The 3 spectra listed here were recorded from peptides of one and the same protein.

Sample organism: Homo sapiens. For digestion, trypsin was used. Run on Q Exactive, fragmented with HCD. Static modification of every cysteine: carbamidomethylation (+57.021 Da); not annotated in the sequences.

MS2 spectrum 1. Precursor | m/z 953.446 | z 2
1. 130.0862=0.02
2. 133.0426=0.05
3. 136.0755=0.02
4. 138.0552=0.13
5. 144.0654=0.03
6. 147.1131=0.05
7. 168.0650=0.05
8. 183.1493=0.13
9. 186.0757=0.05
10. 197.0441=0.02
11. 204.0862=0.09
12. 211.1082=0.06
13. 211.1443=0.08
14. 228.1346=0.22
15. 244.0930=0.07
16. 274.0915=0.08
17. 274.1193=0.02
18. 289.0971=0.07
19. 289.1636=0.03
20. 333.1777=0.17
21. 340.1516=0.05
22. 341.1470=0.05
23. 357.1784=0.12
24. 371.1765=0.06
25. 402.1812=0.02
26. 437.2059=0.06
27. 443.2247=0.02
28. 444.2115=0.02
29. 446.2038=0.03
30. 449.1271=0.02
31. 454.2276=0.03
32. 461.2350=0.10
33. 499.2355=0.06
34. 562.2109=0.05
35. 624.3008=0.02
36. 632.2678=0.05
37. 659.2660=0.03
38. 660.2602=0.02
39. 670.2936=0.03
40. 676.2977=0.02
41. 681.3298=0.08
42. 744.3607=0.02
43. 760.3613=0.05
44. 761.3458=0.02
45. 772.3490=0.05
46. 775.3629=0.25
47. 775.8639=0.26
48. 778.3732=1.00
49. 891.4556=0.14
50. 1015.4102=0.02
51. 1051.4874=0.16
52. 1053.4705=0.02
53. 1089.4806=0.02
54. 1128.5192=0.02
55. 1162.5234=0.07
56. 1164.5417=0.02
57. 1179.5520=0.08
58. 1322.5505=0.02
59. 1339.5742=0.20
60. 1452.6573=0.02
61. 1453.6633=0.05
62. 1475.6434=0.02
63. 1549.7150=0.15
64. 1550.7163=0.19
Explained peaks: 147.1131 y1 +K, 333.1777 y3 +GE, 461.2350 y4 +Q, 624.3008 y5 +Y, 681.3298 y6 +G, 778.3732 y7 +P, 891.4556 y8 +L, 1051.4874 y9 +C, 1179.5520 y10 +Q, 1339.5742 y11 +C, 670.2936 y11++, 1452.6573 y12 +I, 1549.7150 y13 +P, 775.3629 y13++, 228.1346 b2 +IN, 357.1784 b3 +E, 454.2276 b4 +P, 1128.5192 b9, 130.0862 y1-NH3, 443.2247 y4-H2O, 444.2115 y4-NH3, 760.3613 y7-H2O, 761.3458 y7-NH3, 1162.5234 y10-NH3, 1322.5505 y11-NH3, 211.1082 b2-NH3, 340.1516 b3-NH3, 437.2059 b4-NH3, 183.1493 internal PI-CO, 211.1443 internal PI, 244.0930 internal NE, 289.0971 internal CQ, 341.1470 internal NEP, 371.1765 internal PIC, 402.1812 internal ICQ, 446.2038 internal PGYQ, 449.1271 internal CQC, 499.2355 internal PICQ, 562.2109 internal ICQC, 632.2678 internal PGYQGE, 659.2660 internal PICQC, 772.3490 internal PICQCL, 133.0426 immonium C(cam), 136.0755 immonium Y, 775.8639 y13++ isotope, 1550.7163 y13 isotope
Top hit: INEPICQCLPGYQGEK
P(correct): 0.99

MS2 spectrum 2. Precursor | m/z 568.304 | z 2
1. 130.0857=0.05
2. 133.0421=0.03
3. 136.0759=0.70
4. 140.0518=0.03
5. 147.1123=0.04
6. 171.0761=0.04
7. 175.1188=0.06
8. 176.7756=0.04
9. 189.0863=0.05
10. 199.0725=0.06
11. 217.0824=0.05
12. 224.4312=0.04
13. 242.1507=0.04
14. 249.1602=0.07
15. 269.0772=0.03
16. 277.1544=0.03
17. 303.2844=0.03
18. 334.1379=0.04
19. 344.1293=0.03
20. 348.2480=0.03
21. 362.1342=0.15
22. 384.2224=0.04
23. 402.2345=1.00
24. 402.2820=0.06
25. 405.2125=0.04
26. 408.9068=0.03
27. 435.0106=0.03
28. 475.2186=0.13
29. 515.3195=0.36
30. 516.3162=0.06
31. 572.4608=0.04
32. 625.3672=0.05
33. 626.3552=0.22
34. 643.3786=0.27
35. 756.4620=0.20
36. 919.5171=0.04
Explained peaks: 147.1123 y1 +K, 402.2345 y4 +PSA, 515.3195 y5 +I, 643.3786 y6 +Q, 756.4620 y7 +L, 919.5171 y8 +Y, 217.0824 b2 +ES, 130.0857 y1-NH3, 384.2224 y4-H2O, 249.1602 y5-H2O++, 625.3672 y6-H2O, 626.3552 y6-NH3, 199.0725 b2-H2O, 362.1342 b3-H2O, 475.2186 b4-H2O, 189.0863 a2, 242.1507 internal LQ, 277.1544 internal YL, 405.2125 internal YLQ, 136.0759 immonium Y
Top hit: ESYLQIPSAK
P(correct): 0.99

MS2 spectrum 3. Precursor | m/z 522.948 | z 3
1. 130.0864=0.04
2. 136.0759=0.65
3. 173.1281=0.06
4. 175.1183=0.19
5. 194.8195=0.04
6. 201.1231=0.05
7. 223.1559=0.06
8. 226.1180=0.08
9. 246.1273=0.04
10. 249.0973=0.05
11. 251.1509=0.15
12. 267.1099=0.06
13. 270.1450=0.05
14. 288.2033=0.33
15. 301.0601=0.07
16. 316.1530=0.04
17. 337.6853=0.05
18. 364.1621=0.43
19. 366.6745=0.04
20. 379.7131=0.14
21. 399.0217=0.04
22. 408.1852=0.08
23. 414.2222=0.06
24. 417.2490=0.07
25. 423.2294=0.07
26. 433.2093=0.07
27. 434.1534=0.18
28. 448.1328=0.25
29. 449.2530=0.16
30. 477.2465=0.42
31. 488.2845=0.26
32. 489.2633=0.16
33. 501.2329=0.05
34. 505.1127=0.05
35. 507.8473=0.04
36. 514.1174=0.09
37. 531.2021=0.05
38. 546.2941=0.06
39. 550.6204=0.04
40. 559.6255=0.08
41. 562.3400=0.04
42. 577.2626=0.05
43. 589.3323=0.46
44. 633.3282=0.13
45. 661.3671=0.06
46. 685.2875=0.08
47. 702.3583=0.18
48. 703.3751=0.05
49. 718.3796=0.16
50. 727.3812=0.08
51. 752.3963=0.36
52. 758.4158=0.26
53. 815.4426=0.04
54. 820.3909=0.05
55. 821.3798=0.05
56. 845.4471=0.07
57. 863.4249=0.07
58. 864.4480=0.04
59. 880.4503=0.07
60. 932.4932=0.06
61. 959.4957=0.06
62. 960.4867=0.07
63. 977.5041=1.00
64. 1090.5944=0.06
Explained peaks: 175.1183 y1 +R, 288.2033 y2 +L, 417.2490 y3 +E, 488.2845 y4 +A, 589.3323 y5 +T, 752.3963 y6 +Y, 880.4503 y7 +Q, 977.5041 y8 +P, 489.2633 y8++, 1090.5944 y9 +I, 727.3812 y12++ +PEH, 477.2465 b4, 815.4426 b7 +IPQ, 863.4249 y7-NH3, 959.4957 y8-H2O, 718.3796 y12-H2O++, 960.4867 b8-H2O, 449.2530 a4, 223.1559 internal HI-CO, 226.1180 internal PQ, 249.0973 internal EH-H2O, 251.1509 internal HI, 267.1099 internal EH, 364.1621 internal PEH, 702.3583 internal PEHIPQ, 136.0759 immonium Y
Top hit: IPEHIPQYTAELR
P(correct): 0.99

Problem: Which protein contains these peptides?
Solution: Slit homolog 2 protein (SLIT2, O94813).